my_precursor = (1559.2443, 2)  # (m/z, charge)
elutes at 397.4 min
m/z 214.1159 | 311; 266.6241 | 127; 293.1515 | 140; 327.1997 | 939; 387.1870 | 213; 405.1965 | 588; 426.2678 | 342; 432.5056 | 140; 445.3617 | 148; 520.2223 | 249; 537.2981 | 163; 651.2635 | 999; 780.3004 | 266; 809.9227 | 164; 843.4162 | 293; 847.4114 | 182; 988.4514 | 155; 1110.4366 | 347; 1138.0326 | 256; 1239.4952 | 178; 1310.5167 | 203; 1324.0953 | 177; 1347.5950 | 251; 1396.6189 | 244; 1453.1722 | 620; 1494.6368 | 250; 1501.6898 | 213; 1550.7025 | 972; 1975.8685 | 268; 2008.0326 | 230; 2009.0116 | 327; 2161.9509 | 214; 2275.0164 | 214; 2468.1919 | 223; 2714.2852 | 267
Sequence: NVLVAGSSDIGEPIRDLAAEC[Carbamidomethyl]GLEMDEEK (99%)
Theoretical neutral mass: 3116.4642 Da
Intensity explained: 70%
Bond coverage: 14 of 28
Protein: Dolichyl-diphosphooligosaccharide--protein glycosyltransferase 48 kDa subunit (TRIADDRAFT_37905, B3S0A3)
Protein positions: 109-137
Precursor neutral mass: 3116.474 Da
Stretches of unproven order: N1-V2, A5-D9, G11-E12, P13-D16, L17-A18, C21-L23, E27-K29
Fragment ions:
mz,ion
651.2635,y5
1550.7025,precursor-NH3++
327.1997,b3
405.1965,y3
1110.4366,y9
426.2678,b4
214.1159,b2
843.4162,b9
1975.8685,y17
780.3004,y6
1138.0326,y20++
1494.6368,y13
520.2223,y4
2008.0326,b20
2161.9509,y19
2275.0164,y20
387.1870,y3-H2O
1310.5167,y11
1239.4952,y10
537.2981,b6-NH3
988.4514,y17++

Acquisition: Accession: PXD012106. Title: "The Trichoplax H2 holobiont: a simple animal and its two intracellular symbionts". Biological source: Trichoplax sp. H2. Sample details: material: whole animals. The sample was digested using trypsin. Spectra from Q Exactive, fragmentation method HCD.